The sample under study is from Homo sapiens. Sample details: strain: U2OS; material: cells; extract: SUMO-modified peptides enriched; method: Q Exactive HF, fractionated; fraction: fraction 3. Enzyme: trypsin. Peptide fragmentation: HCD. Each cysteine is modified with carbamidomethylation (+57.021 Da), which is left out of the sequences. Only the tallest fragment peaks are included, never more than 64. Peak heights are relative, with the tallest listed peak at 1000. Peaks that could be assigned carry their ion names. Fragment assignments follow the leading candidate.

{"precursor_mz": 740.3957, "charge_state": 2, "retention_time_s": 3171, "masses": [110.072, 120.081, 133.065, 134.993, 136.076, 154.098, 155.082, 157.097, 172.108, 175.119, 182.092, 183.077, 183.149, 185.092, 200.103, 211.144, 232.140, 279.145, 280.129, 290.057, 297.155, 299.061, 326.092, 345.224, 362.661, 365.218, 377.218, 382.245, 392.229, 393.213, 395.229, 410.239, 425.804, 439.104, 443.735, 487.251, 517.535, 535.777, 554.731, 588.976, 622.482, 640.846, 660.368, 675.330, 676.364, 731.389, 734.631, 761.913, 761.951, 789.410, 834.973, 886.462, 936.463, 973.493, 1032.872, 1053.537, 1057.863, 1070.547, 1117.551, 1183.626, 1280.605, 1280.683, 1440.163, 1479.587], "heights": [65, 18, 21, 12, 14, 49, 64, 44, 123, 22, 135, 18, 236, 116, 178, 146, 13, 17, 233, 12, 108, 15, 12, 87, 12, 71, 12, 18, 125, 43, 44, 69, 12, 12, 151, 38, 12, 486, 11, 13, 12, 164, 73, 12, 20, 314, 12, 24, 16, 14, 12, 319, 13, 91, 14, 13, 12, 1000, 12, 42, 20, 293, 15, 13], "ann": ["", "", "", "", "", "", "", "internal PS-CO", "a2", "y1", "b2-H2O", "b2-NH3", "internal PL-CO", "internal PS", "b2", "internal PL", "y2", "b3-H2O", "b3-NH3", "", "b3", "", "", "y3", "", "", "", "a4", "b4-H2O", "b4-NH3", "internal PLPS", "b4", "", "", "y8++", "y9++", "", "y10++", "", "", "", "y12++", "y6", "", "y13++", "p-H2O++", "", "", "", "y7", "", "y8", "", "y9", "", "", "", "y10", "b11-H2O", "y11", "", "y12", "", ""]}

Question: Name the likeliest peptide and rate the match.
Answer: QAPLPSPESLDLGR
How sure: almost certain